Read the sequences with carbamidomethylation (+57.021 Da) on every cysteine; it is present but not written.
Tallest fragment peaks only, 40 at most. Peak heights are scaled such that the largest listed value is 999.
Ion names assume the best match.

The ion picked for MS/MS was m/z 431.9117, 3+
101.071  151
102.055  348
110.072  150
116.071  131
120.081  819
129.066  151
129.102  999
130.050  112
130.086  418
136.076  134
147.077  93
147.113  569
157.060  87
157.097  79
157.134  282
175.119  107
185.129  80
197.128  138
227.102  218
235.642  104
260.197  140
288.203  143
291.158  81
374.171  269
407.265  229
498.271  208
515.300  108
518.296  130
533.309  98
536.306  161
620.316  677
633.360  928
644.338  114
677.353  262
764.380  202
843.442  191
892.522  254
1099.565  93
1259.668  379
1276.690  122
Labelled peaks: 129.102 is b(2)^2 | 633.360 is y(5) | 120.081 is F immonium | 147.113 is y(1) | 130.086 is y(1)-17 | 102.055 is E immonium | 374.171 is int PEF | 407.265 is y(3) | 227.102 is int PE | 536.306 is y(4) | 101.071 is Q immonium | 260.197 is y(2) | 518.296 is y(4)-18 | 644.338 is b(5)-17 | 515.300 is b(4)-18 | 533.309 is b(4)
ID: KKFEQPEFLK
Match probability: 99%
Chemical formula: C62H96N14O16
Calculated mass: 1292.7129 Da
Intensity explained: 57%
Cleavages seen: 7 of 9
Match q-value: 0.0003
Source protein: Tyrosine--tRNA ligase (NEMVEDRAFT_v1g217910, A7SV20)
Residues whose order the peaks leave open: F3-E4

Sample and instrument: Biological source: Nematostella vectensis. Digested with trypsin. Data acquired on Q Exactive. The software merged each recognised isotope cluster into one peak at charge 1.